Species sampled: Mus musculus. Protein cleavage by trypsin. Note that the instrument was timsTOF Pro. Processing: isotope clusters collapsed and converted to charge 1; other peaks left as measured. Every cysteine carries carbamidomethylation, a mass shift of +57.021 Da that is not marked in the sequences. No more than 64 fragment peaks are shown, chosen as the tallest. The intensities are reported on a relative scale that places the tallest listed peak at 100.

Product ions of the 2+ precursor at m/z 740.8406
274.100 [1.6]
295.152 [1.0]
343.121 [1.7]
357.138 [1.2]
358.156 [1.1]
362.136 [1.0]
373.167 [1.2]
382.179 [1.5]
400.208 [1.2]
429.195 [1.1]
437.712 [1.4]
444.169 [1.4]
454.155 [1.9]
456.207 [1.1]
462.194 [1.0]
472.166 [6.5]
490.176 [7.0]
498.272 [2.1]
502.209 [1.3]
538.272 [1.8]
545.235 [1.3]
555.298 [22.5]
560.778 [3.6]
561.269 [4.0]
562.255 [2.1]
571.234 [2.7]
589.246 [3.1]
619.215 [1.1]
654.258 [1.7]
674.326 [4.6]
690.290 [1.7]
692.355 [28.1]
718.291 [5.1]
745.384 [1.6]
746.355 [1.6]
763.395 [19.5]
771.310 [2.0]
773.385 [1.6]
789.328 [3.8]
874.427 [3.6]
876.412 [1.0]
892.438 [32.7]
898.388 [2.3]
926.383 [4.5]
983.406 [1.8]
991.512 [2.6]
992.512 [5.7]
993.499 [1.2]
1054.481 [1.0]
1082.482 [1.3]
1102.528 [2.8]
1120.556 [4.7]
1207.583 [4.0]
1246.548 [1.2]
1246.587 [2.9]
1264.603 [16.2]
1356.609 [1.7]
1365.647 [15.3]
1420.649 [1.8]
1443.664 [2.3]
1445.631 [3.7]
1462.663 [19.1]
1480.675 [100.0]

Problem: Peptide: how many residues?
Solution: 14 residues in total.

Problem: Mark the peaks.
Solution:
498.272  y4+
555.298  y5+ +G
692.355  y6+ +H
763.395  y7+ +A
892.438  y8+ +E
991.512  y9+ +V
1120.556  y10+ +E
560.778  y10++
1207.583  y11+ +S
1264.603  y12+ +G
1365.647  y13+ +T
274.100  b3+ +DTG
490.176  b5+ +SE
589.246  b6+ +V
718.291  b7+ +E
789.328  b8+ +A
926.383  b9+ +H
983.406  b10+ +G
1082.482  b11+ +V
295.152  y2-NH3+
382.179  y3-NH3+
538.272  y5-NH3+
745.384  y7-H2O+
874.427  y8-H2O+
437.712  y8-H2O++
1102.528  y10-H2O+
1246.587  y12-H2O+
674.326  y13-H2O++
343.121  b4-H2O+
472.166  b5-H2O+
571.234  b6-H2O+
771.310  b8-H2O+
690.290  a7+
898.388  a9+
1054.481  a11+
1480.675  precursor+
429.195  internal EVEA

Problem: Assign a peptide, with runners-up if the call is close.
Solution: DTGSEVEAHGVSHR [near certain]

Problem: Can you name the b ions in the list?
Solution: b3, b5, b6, b7, b8, b9, b10 and b11.